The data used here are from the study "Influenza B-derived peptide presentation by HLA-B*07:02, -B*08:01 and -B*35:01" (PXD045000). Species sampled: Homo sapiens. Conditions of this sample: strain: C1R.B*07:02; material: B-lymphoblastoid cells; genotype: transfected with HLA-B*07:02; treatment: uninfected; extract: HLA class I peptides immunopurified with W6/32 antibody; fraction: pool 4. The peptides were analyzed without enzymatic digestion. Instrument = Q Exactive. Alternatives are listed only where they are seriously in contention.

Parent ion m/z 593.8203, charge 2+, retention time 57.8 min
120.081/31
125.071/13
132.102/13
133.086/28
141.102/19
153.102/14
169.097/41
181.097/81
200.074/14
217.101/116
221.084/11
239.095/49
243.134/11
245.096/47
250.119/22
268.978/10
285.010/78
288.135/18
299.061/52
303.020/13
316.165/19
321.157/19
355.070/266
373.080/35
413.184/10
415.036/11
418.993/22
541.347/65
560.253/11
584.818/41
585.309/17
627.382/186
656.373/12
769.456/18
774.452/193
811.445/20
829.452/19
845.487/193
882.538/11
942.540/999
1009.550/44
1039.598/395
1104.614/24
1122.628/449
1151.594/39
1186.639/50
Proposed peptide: M[+15.9949]PPAFPRLEL
Match confidence: confident, 99%
Alternative assignments: none in contention
Intensity explained: 63%
Bonds covered: 6 of 9
From protein: SLC2A4 regulator (SLC2A4RG, Q9NR83)
Species: Homo sapiens
Explained peaks: 942.540 y8; 1039.598 y9; 774.452 y6; 845.487 y7; 627.382 y5; 217.101 a2; 181.097 b2-CH4SO; 245.096 b2; 169.097 int(PA); 584.818 precursor-H2O++; 120.081 immonium F; 316.165 int(PAF); 141.102 int(PA-CO); 585.309 precursor-NH3++; 132.102 y1; 243.134 y2-H2O; 560.253 b5; 413.184 b4